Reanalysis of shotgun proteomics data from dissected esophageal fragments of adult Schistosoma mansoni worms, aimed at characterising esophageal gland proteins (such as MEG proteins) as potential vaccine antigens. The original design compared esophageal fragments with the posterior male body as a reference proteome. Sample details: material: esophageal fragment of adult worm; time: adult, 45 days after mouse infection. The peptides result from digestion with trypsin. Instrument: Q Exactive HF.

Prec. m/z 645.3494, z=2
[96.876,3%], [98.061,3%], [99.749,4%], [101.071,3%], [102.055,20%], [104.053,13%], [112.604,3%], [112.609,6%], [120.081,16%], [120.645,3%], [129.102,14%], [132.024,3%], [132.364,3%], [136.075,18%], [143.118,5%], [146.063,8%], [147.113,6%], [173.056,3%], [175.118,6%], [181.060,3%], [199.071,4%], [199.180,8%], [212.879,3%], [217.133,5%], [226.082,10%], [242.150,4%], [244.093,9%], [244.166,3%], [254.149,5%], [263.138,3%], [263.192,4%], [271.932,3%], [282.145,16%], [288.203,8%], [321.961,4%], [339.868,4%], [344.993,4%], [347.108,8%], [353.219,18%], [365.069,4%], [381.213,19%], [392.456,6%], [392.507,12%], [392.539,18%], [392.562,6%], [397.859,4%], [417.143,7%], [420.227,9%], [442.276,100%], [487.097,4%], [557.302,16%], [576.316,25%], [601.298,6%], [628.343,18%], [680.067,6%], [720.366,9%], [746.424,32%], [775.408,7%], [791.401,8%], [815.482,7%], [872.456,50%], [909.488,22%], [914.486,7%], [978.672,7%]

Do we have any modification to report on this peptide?
Yes. The peptide carries the following: cyclisation to pyroglutamate on the N-terminus.

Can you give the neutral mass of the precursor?
1288.684 Da. Working: subtract the proton mass 1.00728 from the m/z, then multiply by 2.

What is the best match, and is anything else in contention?
(pyro)-QAVVYGIGVAAMK - 0.99

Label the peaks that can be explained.
* 101.071 = imm(Q)
* 104.053 = imm(M)
* 129.102 = y1-H2O
* 136.075 = imm(Y)
* 147.113 = y1
* 242.150 = internal VAA
* 254.149 = a3
* 282.145 = b3
* 353.219 = a4
* 381.213 = b4
* 420.227 = y4
* 576.316 = y6
* 601.298 = b6
* 746.424 = y8
* 909.488 = y9